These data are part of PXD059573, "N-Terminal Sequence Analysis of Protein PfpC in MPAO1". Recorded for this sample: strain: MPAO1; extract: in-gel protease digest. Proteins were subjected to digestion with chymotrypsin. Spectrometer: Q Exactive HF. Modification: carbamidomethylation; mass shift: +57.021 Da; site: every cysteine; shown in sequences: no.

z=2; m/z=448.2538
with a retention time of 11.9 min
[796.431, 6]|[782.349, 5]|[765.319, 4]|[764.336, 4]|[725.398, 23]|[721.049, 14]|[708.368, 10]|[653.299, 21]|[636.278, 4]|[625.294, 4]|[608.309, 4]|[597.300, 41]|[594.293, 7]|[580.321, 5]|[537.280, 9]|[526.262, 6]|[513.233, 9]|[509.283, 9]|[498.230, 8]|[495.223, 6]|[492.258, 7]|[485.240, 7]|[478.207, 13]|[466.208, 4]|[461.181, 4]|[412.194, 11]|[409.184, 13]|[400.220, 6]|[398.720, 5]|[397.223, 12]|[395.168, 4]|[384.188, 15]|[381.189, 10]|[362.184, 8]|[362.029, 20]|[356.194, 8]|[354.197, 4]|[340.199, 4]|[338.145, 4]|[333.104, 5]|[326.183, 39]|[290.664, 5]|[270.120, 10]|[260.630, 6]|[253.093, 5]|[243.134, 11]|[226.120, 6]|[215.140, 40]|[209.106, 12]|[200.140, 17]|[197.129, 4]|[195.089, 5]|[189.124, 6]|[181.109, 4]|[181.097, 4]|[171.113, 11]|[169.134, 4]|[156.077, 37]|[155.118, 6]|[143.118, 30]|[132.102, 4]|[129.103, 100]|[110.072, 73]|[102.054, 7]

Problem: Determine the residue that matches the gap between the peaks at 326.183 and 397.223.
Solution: Gap 71.040: alanine (A), residue mass 71.037.

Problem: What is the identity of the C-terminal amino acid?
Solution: Leucine or isoleucine (L/I).

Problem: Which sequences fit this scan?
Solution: VAKAEAHGL
ID confidence: 99%
Alternatives: nothing close

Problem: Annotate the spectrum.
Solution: y1 = 132.10, y2 = 189.12, y3 = 326.18, y4 = 397.22, y5 = 526.26, y6 = 597.30, y7 = 725.40, y8 = 796.43, y8 2+ = 398.72, b2 = 171.11, b7 2+ = 354.20, y7-NH3 = 708.37, a2 = 143.12, internal-EAH = 338.15, internal-EAHG = 395.17, internal-AKAE = 400.22, internal-AEAH = 409.18, imm(H) = 110.07